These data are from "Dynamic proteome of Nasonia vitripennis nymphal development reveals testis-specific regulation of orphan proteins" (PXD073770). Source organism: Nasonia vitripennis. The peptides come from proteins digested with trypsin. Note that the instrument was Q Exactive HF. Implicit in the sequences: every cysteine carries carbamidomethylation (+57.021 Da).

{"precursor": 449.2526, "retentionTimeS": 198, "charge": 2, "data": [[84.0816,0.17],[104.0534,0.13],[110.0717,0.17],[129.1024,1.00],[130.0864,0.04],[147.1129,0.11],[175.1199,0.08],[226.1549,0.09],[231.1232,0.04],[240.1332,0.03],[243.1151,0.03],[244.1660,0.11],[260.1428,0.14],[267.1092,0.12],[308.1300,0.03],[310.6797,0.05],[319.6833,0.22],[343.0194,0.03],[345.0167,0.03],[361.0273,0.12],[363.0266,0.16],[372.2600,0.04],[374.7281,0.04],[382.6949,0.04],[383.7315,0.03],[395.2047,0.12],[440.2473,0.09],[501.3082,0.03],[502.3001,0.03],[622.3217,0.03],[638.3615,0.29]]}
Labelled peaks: 129.10 (y1-H2O) | 638.36 (y5) | 319.68 (y5++) | 110.07 (Imm-H) | 84.08 (Imm-K-NH3) | 260.14 (b2) | 104.05 (Imm-M) | 267.11 (int. HE) | 395.20 (int. KHE) | 244.17 (y2) | 147.11 (y1) | 440.25 (prec-H2O++) | 226.15 (y2-H2O) | 310.68 (y5-H2O++) | 372.26 (y3) | 130.09 (y1-NH3) | 374.73 (y6-H2O++) | 501.31 (y4) | 383.73 (y6++) | 243.12 (b2-NH3)
Top hit: MKHEKPK, probability 99%
Monoisotopic mass: 896.4902 Da; Mass error: +0.5 ppm; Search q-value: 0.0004; Protein: dolichyl-diphosphooligosaccharide--protein glycotransferase (100117025, A0A7M7G2K4); Position in protein: 499-505; Protein's organism: Nasonia vitripennis; Neutral mass: 896.491 Da